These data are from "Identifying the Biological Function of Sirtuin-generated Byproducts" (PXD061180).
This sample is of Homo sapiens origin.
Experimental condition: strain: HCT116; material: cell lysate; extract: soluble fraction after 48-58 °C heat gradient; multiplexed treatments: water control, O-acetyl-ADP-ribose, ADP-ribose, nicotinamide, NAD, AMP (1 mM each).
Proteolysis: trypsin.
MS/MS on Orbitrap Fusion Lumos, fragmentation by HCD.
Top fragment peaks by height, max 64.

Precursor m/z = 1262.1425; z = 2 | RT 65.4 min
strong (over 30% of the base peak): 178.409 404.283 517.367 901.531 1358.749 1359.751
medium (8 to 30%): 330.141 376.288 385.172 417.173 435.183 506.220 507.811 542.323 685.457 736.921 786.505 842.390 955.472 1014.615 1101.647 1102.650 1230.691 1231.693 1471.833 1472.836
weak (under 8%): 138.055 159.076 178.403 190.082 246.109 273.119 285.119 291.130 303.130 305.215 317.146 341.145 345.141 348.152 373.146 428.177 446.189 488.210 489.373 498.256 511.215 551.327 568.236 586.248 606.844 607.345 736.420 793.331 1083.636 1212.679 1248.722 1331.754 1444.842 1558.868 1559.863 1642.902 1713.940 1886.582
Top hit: [TMTpro]-VIPATDLSEQISTAGTEASGTGN, very high
PTMs: a TMTpro tag on the N-terminus; Theoretical neutral mass: 2522.2672 Da; Measured neutral mass: 2522.270 Da
Peak assignments: {"159.076": "internal-GT", "190.082": "y_2", "246.109": "internal-SGT", "273.119": "y_3-H2O", "291.130": "y_3", "303.130": "internal-SGTG", "305.215": "whole tag", "317.146": "internal-STAG", "330.141": "y_4-H2O", "345.141": "internal-SEQ", "348.152": "y_4", "376.288": "a_1", "385.172": "internal-PATD", "404.283": "b_1", "417.173": "y_5-H2O", "435.183": "y_5", "488.210": "y_6-H2O", "489.373": "a_2", "498.256": "internal-PATDL", "506.220": "y_6", "517.367": "b_2", "685.457": "b_4", "786.505": "b_5", "793.331": "y_9", "901.531": "b_6", "1014.615": "b_7", "1083.636": "b_8-H2O", "1101.647": "b_8", "1102.650": "b_8 M+1", "1212.679": "b_9-H2O", "1230.691": "b_9", "1231.693": "b_9 M+1", "1358.749": "b_10", "1359.751": "b_10 M+1", "1471.833": "b_11", "1472.836": "b_11 M+1", "1558.868": "b_12", "1559.863": "b_12 M+1"}